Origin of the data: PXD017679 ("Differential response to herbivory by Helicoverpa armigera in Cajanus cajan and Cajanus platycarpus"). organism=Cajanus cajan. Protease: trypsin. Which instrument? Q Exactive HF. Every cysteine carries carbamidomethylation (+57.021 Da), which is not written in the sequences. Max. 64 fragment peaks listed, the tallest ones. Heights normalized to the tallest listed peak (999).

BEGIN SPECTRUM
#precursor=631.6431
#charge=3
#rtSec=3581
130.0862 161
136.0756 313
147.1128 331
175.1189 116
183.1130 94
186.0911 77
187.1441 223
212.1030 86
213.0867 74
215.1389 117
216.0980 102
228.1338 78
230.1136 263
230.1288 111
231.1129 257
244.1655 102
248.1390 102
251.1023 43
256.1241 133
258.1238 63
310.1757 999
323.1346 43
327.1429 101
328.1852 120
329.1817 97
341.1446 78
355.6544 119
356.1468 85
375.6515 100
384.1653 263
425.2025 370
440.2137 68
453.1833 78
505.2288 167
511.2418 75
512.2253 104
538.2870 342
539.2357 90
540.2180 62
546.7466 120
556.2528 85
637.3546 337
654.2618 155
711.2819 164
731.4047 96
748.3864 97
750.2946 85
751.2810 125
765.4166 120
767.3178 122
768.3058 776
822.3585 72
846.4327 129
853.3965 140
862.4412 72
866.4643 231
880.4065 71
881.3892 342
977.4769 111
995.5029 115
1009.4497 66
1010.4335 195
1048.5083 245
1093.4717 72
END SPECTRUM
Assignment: QFGSHNGGLETQVIDYK
How sure: high
Other possibilities: none found
Mods: none; Elemental formula: C83H125N23O28; Theoretical neutral mass: 1891.9064 Da; Intensity explained: 68%; Backbone bonds with an ion: 8 of 16; Protein: Acyl-coenzyme A oxidase (KK1_013466, A0A151TJD3); Protein positions: 313-329; Protein's organism: Cajanus cajan; Neutral mass: 1891.907 Da; Stretches of unproven order: Q1-L9
Interpreted peaks:
130.0862: y1-NH3
136.0756: Imm-Y
147.1128: y1
212.1030: int TQ-H2O
228.1338: int QV
230.1136: int TQ
248.1390: a2
258.1238: b2-H2O
310.1757: y2
327.1429: b6-H2O++
328.1852: int VID
329.1817: int TQV
355.6544: b7-H2O++
356.1468: b7-NH3++
384.1653: b8-H2O++
425.2025: y3
505.2288: b10-H2O++
538.2870: y4
539.2357: b5-H2O
540.2180: b5-NH3
637.3546: y5
654.2618: b6-NH3
711.2819: b7-NH3
748.3864: y6-NH3
765.4166: y6
767.3178: b8-H2O
768.3058: b8-NH3
866.4643: y7
880.4065: b9-H2O
881.3892: b9-NH3
995.5029: y8
1009.4497: b10-H2O
1010.4335: b10-NH3